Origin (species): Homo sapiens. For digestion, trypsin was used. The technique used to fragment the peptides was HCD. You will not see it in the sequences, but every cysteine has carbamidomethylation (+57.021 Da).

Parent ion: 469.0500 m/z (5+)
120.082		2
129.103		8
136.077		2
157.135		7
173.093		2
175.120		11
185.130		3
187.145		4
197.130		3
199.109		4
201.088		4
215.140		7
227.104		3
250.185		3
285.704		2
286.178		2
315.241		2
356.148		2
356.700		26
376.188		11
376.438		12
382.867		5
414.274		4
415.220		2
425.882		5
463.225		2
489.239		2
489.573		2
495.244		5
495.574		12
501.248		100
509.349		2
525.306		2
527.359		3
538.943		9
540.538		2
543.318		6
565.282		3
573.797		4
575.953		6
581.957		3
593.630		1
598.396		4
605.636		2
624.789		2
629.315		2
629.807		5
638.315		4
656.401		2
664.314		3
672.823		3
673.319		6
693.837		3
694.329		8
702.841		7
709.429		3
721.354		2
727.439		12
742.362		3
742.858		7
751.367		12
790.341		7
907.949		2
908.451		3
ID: ALKTLAELPEEYRDFYARR (90%)
Modifications: none
Precursor mass error: -3.8 ppm
Protein: tRNA wybutosine-synthesizing protein 5 (TYW5, A2RUC4)
Fragment annotation:
175.120	y1
356.700	y5^2
573.797	y8^2
382.867	y8^3
638.315	y9^2
425.882	y9^3
702.841	y10^2
751.367	y11^2
501.248	y11^3
538.943	y12^3
581.957	y13^3
907.949	y14^2
605.636	y14^3
185.130	b2
414.274	b4
527.359	b5
598.396	b6
727.439	b7
565.282	y8-17^2
629.315	y9-18^2
629.807	y9-17^2
693.837	y10-18^2
694.329	y10-17^2
742.362	y11-18^2
742.858	y11-17^2
509.349	b5-18
709.429	b7-18
525.306	b10-17^2
157.135	a2
173.093	int AE-28
187.145	int TL-28
197.130	int TL-18
199.109	int PE-28
201.088	int AE
215.140	int TL
227.104	int PE
286.178	int TLA
356.148	int PEE
415.220	int TLAE
790.341	int PEEYRD
120.082	immonium F
136.077	immonium Y
908.451	y14^2 13C